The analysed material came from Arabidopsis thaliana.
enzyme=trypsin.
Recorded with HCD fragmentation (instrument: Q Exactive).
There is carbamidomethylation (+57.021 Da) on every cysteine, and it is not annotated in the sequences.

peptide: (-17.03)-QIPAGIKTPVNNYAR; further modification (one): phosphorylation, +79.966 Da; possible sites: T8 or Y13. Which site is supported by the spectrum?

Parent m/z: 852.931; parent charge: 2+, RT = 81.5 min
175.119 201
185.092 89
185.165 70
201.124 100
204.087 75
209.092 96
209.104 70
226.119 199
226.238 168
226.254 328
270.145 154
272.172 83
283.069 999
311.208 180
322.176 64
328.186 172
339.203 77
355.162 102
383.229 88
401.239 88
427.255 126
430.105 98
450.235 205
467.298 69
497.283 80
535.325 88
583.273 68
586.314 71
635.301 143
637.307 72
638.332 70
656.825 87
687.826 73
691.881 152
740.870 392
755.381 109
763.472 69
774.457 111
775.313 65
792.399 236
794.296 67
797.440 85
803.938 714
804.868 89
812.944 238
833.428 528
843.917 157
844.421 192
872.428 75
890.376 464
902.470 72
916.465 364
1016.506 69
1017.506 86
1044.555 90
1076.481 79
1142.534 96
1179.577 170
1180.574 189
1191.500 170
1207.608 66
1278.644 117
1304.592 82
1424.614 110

The site is T8, that is, (-17.03)-QIPAGIKT(+79.97)PVNNYAR. y5 at 637.307, y7 at 833.428 and b8 at 872.428 can be explained by T8 but not by Y13.

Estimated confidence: 99%
Fragment annotation: 175.119 is y1; 226.119 is PAG internal; 322.176 is b3; 339.203 is IPAG internal; 450.235 is b5; 467.298 is PAGIK internal; 637.307 is y5; 656.825 is y11++; 691.881 is y13-H3PO4++; 740.870 is y13++; 774.457 is b8-H3PO4; 803.938 is parent-H3PO4++; 833.428 is y7; 843.917 is parent-H2O++; 844.421 is parent-NH3++; 872.428 is b8; 916.465 is y8-H3PO4; 1044.555 is y9-H3PO4; 1142.534 is y9
Likely co-fragmented peptide: VLDVVYNASNNELVR (2+), giving 328.186 is b3; 427.255 is b4; 902.470 is y8; 1179.577 is y10; 1278.644 is y11